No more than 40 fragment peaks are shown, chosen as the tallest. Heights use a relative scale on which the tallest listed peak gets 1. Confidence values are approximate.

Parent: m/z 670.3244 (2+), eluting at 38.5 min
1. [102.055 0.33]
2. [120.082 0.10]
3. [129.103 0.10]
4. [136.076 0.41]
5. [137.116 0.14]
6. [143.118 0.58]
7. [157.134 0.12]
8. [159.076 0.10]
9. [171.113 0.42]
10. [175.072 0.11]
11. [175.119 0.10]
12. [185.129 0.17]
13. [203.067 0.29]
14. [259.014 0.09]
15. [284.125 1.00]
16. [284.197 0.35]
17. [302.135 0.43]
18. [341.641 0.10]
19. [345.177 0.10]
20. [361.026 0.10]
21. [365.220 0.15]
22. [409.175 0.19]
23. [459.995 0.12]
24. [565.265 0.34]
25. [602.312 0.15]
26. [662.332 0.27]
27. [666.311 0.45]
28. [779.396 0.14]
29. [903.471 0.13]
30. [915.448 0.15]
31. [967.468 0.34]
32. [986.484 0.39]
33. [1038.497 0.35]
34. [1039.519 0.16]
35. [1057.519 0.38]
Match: DSVASTITGVM(ox)DK
Match confidence: 99%
Mods: oxidation on M11
Formula: C54H94N14O23S
Calculated mass: 1338.6337 Da
Error: +0.4 ppm
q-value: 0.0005
From protein: Perilipin-2 (PLIN2, Q99541)
Order taken from the database: D1-S2, S5-T6, G9-V10, M11-K13
Fragment assignments: 129.103 y1-H2O, 143.118 internal-VA-CO, 159.076 internal-AS, 171.113 internal-VA, 175.072 a2, 203.067 b2, 284.125 b3-H2O, 302.135 b3, 345.177 y3-CH4SO, 409.175 y3, 565.265 y5, 602.312 y6-CH4SO, 666.311 y6, 779.396 y7, 903.471 y9-CH4SO, 967.468 y9

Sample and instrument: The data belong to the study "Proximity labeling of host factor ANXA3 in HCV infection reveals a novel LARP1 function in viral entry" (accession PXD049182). Sample details: organism: Homo sapiens; hepatitis C virus; strain: Huh7.5; material: cell lysate streptavidin pull-down; extract: biotinylated proteins, streptavidin enrichment, in-gel trypsin digest. Enzyme: trypsin. Note that the data were acquired on Q Exactive with HCD fragmentation.